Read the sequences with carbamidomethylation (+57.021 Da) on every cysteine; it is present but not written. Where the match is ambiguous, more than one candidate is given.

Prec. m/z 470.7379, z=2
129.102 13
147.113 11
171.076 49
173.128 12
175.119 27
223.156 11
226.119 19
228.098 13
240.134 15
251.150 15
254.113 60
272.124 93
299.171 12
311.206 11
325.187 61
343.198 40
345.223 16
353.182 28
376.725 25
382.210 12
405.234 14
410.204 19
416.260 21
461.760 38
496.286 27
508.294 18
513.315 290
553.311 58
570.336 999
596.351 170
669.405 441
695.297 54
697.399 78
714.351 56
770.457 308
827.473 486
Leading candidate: IHM[Oxidation]DGVPR - moderate; alternatively ENTHNGLR - very low
The evidence is split between these peptides.
Neutral mass: 939.461 Da
Interpreted peaks under the best match:
129.102 13 unassigned
147.113 11 unassigned
171.076 49 unassigned
173.128 12 unassigned
175.119 27 y1
223.156 11 a2
226.119 19 unassigned
228.098 13 unassigned
240.134 15 unassigned
251.150 15 b2
254.113 60 unassigned
272.124 93 unassigned
299.171 12 unassigned
311.206 11 unassigned
325.187 61 unassigned
343.198 40 unassigned
345.223 16 unassigned
353.182 28 unassigned
376.725 25 unassigned
382.210 12 unassigned
405.234 14 unassigned
410.204 19 unassigned
416.260 21 unassigned
461.760 38 unassigned
496.286 27 unassigned
508.294 18 unassigned
513.315 290 unassigned
553.311 58 unassigned
570.336 999 unassigned
596.351 170 unassigned
669.405 441 unassigned
695.297 54 unassigned
697.399 78 unassigned
714.351 56 unassigned
770.457 308 unassigned
827.473 486 unassigned

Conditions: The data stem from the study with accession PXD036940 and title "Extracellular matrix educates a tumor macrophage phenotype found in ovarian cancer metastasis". The sample was taken from Homo sapiens. Proteins were digested with trypsin. The peptides were measured on Q Exactive.